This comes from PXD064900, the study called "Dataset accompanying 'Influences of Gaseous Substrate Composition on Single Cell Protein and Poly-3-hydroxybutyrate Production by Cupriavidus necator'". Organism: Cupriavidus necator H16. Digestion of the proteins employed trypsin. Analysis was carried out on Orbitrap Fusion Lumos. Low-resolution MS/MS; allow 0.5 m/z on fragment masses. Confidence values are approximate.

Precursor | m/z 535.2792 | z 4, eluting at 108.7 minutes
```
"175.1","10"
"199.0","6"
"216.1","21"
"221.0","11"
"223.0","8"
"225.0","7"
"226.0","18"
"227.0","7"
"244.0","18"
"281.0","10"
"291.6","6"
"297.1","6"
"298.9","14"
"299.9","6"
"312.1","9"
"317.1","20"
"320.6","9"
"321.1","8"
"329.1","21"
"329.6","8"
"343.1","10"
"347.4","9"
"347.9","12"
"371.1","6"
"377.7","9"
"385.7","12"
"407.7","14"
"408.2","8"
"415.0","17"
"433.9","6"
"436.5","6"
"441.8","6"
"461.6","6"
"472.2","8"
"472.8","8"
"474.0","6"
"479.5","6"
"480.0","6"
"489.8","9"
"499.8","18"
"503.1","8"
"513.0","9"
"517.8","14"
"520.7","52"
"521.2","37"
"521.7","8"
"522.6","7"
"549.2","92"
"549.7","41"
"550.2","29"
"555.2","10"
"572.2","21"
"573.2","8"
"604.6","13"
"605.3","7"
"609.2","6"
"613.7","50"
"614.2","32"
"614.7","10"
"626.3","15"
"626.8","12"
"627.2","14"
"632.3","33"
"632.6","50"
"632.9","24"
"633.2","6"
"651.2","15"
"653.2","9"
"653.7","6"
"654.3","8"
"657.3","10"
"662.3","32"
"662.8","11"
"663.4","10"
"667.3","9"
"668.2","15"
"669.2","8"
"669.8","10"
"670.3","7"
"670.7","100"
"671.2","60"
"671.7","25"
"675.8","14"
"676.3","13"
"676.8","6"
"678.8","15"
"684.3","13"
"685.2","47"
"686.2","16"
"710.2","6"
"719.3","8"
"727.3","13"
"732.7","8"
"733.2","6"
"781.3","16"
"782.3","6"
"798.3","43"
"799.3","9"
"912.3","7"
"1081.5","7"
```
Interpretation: NEGRDILNEGPEILRDAAR, firm
Precursor error: +0.0 ppm
Share of listed intensity explained: 44%
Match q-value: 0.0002
Order not fixed by the main ion series: N1-E2, G3-D5, L14-D16
Labelled peaks:
ion	m/z
y1+	175.1
y3+	317.1
y7++	407.7
y8++	472.2
y9++	520.7
y10++	549.2
y11++	613.7
y12++	670.7
y13++	727.3
y17+++	632.6
b2+	244.0
b5+	572.2
b6+	685.2
b6++	343.1
b7+	798.3
b8+	912.3
b12++	662.8
b13++	719.3
y6-NH3+	684.3
b2-H2O+	226.0
b6-H2O+	667.3
b7-NH3+	781.3
b10-NH3+	1081.5
b12-H2O++	653.7
a2+	216.1
a6+	657.3
b5+ 13C	573.2
b6+ 13C	686.2
b7-NH3+ 13C	782.3
b7+ 13C	799.3